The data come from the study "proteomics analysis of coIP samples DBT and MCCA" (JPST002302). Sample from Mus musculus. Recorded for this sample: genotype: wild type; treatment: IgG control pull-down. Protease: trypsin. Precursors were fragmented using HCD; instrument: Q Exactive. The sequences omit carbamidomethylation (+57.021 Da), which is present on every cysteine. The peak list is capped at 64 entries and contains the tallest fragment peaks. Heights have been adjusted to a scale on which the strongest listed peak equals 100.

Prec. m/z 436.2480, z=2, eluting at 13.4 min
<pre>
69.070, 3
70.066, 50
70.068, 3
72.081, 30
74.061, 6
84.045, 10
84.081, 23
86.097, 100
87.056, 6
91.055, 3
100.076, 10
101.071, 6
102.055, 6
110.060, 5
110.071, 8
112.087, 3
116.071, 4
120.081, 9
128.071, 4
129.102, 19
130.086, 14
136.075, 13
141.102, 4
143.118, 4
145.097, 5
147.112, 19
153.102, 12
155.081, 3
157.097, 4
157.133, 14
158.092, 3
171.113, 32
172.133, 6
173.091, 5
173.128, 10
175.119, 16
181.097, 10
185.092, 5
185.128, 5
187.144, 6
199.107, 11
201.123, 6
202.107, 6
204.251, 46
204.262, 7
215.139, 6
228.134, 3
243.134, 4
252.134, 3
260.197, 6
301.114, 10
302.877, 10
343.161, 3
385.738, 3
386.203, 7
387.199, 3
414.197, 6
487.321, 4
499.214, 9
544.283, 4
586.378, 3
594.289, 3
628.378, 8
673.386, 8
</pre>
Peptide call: (+26.02)-ATADNLIK
P(correct): 85%
Also possible: anything else (15%)
Theoretical neutral mass: 870.4811 Da; Explained intensity: 50%; Bond coverage: 5 of 7; Precursor neutral mass: 870.481 Da; Residues whose order the peaks leave open: A1-T2, A3-D4
Interpreted peaks: 70.066 -> a1 | 74.061 -> imm(T) | 84.081 -> imm(K-NH3) | 86.097 -> imm(L/I) | 87.056 -> imm(N) | 129.102 -> y1-H2O | 130.086 -> y1-NH3 | 147.112 -> y1 | 171.113 -> a2 | 181.097 -> b2-H2O | 199.107 -> b2 | 252.134 -> b3-H2O | 260.197 -> y2 | 301.114 -> internal-ADN | 343.161 -> internal-DNL | 414.197 -> internal-ADNL | 487.321 -> y4 | 499.214 -> b5 | 594.289 -> b6-H2O | 673.386 -> y6